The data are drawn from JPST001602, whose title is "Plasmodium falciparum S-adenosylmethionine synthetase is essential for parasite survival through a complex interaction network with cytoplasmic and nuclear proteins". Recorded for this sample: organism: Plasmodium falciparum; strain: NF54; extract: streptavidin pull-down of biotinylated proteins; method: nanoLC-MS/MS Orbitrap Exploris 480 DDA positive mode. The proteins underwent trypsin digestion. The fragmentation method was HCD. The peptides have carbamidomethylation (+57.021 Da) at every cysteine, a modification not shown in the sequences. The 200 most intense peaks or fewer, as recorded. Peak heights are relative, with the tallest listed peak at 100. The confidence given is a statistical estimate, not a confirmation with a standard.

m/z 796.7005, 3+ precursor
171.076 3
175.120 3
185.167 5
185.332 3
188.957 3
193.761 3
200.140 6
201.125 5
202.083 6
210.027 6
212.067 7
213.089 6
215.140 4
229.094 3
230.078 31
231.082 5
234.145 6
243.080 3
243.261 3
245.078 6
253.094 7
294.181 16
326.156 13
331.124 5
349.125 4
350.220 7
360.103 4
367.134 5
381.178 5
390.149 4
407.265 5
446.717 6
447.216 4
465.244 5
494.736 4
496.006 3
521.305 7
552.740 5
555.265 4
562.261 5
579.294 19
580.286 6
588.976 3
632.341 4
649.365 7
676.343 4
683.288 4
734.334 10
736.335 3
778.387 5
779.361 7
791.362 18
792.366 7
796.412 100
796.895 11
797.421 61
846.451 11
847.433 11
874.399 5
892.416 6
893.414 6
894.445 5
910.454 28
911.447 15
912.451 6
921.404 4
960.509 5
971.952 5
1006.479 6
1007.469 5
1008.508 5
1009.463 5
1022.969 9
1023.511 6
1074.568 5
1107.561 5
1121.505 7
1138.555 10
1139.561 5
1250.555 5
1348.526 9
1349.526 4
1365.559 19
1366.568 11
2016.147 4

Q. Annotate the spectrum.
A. 185.17 (a2) | 202.08 (DN-CO internal) | 213.09 (PD internal) | 230.08 (DN internal) | 231.08 (DN internal iso1) | 245.08 (DE internal) | 253.09 (HD internal) | 294.18 (y2) | 331.12 (DTN internal) | 350.22 (b3) | 360.10 (DED internal) | 367.13 (HDN internal) | 407.27 (y3) | 446.72 (b8^2) | 447.22 (b8^2 iso1) | 465.24 (b4) | 494.74 (b9-H2O^2) | 521.31 (y4) | 552.74 (b10-NH3^2) | 562.26 (b5-NH3) | 579.29 (b5) | 632.34 (y5-NH3) | 649.37 (y5) | 676.34 (b6) | 683.29 (b12^2) | 779.36 (y6-NH3) | 791.36 (b7) | 792.37 (b7 iso1) | 846.45 (y7-CH4SO) | 874.40 (b8-H2O) | 892.42 (b8) | 893.41 (y7-NH3) | 910.45 (y7) | 1006.48 (b9) | 1023.51 (y8) | 1121.51 (b10) | 1138.56 (y9) | 1139.56 (y9 iso1) | 1250.56 (y10-NH3) | 1348.53 (b12-NH3) | 1349.53 (b12-NH3 iso1) | 1365.56 (b12) | 1366.57 (b12 iso1)

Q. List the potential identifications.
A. IVHDNPDTNDEDINM(+15.99)QNLFK, 99%

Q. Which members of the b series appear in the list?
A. b3, b4, b5, b6, b7, b8, b9, b10 and b12.

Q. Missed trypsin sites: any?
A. No missed sites.

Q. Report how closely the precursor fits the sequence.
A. Referenced to the computed m/z of 796.6973, the error is +4.1 ppm.